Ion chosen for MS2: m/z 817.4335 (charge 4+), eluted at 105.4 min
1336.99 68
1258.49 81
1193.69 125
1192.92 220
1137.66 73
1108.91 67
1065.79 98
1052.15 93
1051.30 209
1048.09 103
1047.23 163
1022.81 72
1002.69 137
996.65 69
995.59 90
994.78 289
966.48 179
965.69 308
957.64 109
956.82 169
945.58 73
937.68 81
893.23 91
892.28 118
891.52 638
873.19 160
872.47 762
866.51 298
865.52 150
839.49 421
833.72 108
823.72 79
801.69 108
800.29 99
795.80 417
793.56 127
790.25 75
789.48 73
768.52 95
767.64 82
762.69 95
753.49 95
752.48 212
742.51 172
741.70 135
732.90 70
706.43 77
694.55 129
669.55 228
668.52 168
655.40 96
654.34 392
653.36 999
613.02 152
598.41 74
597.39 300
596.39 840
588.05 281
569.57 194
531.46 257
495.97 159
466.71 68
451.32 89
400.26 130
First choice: (tmtpro)-IIYVGSAESEEYDQVLDSVLVGPVPAGR
Assignment confidence: almost certain, 99%
Mods: a TMTpro tag on the N-terminus
Chemical formula: C140[13C]7H233N33[15N]2O48
Mass error: +0.2 ppm
Share of listed intensity explained: 37%
Backbone bonds with an ion: 13 of 27
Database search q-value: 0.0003
Source protein: Histone chaperone ASF1A (ASF1A, Q9Y294)
Residues: 42-69
Protein's organism: Homo sapiens
Order taken from the database: I1-I2, G5-S6, A7-E8, S9-V15, S18-V19, P23-V24, P25-R28
Interpreted peaks: 400.26 = y4, 531.46 = b2, 596.39 = y6, 597.39 = y6 isotope, 653.36 = y7, 654.34 = y7 isotope, 694.55 = b3, 752.48 = y8, 753.49 = y8 isotope, 793.56 = b4, 865.52 = y9, 937.68 = b6, 994.78 = b15(2+), 1051.30 = b16(2+), 1065.79 = y20(2+), 1108.91 = b17(2+), 1137.66 = b8, 1258.49 = b20(2+)

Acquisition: The origin of the sample is Homo sapiens. Conditions of this sample: material: retina (macular punch inferior to fovea); mixed in multiplex: post-mortem interval 12 h and 18 h, 7 donors; fraction: high pH fraction 26% acetonitrile. The peptides come from proteins digested with trypsin. For these measurements the instrument was Orbitrap Eclipse and fragmentation was done by CID. Low-resolution MS/MS; allow 0.5 m/z on fragment masses.